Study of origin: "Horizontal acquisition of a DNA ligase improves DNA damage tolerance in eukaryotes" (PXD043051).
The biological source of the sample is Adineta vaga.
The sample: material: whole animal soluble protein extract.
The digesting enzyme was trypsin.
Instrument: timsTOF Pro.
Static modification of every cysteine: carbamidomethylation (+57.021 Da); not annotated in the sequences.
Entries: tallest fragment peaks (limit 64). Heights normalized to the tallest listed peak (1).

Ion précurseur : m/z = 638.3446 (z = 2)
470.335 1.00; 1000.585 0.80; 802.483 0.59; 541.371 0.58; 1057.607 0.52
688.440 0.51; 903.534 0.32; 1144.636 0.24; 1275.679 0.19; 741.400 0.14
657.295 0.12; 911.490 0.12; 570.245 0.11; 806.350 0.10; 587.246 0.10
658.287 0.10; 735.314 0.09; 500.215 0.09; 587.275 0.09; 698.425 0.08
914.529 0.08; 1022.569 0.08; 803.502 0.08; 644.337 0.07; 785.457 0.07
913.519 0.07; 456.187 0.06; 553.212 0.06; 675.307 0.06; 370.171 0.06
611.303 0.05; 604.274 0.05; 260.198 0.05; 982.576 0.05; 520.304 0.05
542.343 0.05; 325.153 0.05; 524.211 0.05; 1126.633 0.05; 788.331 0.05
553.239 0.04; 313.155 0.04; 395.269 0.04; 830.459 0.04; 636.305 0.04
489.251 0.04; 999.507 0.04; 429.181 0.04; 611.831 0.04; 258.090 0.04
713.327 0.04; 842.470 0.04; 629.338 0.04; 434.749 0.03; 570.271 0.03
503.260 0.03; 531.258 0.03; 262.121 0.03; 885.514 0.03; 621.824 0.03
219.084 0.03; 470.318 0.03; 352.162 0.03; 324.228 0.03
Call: MSGPTNFAPLIK
Match probability: 99%
Calculated monoisotopic mass: 1274.6693 Da; Error: +4.2 ppm; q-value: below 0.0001
Annotated peaks: b3-H2O (258.090), y2 (260.198), NF internal (262.121), PLI internal (324.228), GPTN internal (370.171), APLI internal (395.269), b5-H2O (456.187), y4 (470.335), y10-H2O²⁺ (520.304), PTNFA internal (531.258), y5 (541.371), parent-H2O²⁺ (629.338), y6 (688.440), b7 (735.314), y7-NH3 (785.457), y7 (802.483), b8 (806.350), y8-H2O (885.514), y8 (903.534), y9-H2O (982.576), y9 (1000.585), y10 (1057.607), y11-H2O (1126.633), y11 (1144.636), parent (1275.679)